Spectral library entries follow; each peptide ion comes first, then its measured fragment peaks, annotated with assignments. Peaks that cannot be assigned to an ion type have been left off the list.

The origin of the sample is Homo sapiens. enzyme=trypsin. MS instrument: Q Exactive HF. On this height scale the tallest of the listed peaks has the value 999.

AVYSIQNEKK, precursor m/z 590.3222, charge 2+
129.10 836 y(1)-H2O+
130.09 124 y(1)-NH3+
136.08 999 Y immonium
143.12 880 a(2)+
147.11 149 y(1)+
171.11 335 b(2)+
275.21 92 y(2)+
646.35 117 y(5)+
759.43 153 y(6)+
846.46 498 y(7)+
991.52 84 y(8)-H2O+
1009.52 382 y(8)+
Reliability: secure, 99%